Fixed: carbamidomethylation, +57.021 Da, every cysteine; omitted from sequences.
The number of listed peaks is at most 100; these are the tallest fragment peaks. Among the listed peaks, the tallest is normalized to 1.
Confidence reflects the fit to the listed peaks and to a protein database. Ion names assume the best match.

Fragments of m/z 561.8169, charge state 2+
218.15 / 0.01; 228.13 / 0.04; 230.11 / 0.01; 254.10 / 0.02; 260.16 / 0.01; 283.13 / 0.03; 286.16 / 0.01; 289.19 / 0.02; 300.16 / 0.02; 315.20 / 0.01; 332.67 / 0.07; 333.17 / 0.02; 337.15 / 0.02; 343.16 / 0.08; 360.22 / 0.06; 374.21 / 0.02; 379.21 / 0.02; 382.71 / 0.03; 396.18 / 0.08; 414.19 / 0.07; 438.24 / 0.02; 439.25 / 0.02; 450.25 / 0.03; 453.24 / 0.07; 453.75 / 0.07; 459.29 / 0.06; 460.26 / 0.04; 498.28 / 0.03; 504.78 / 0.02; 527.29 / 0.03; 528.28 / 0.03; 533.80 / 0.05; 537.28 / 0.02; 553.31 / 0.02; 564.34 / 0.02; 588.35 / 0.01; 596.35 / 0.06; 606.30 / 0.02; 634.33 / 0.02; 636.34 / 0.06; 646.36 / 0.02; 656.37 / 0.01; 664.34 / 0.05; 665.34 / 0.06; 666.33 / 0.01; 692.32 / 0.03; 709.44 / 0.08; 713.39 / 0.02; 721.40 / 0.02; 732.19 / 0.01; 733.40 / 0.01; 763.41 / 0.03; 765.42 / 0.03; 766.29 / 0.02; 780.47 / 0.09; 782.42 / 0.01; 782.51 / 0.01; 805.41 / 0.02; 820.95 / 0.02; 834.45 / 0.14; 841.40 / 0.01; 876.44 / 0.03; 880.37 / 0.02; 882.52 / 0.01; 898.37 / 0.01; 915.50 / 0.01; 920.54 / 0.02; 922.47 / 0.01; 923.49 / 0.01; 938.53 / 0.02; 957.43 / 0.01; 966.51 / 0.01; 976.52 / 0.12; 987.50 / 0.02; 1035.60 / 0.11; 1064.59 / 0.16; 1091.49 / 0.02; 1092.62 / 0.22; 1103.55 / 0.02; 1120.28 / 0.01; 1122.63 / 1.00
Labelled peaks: y2+ +AK at 218.15 | y3+ +A at 289.19 | y4+ +A at 360.22 | y5+ +V at 459.29 | y6+ +H at 596.35 | y7+ +L at 709.44 | y8+ +A at 780.47 | y10+ +AS at 938.53 | y11++ +G at 498.28 | b4+ at 343.16 | b5+ +A at 414.19 | b6+ +L at 527.29 | b7+ +H at 664.34 | b7++ at 332.67 | b8+ +V at 763.41 | b9+ +A at 834.45 | b10++ +A at 453.24 | b11+ +A at 976.52 | y10-H2O+ at 920.54 | b5-H2O+ at 396.18 | a3+ at 228.13 | a7+ at 636.34 | p-NH3++ at 553.31 | p+ at 1122.63 | internal-ASA at 230.11 | b10++ M+1 at 453.75
Leading candidate: (+26.02)-TGASALHVAAAK
Confidence: medium

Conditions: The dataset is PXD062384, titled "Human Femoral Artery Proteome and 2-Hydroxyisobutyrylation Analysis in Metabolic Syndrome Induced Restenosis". Sample organism: Homo sapiens. The study examines how metabolic syndrome relates to restenosis after stenting in peripheral arterial disease, profiling the proteome and lysine 2-hydroxyisobutyrylation (Khib) in human femoral artery tissue. Whole-proteome and Khib-modified peptide analyses were performed on restenotic vessels from patients with and without metabolic syndrome. The sample was digested using trypsin. Which instrument? timsTOF Pro. Where isotope peaks gave a fragment's charge, it was converted to its singly charged m/z.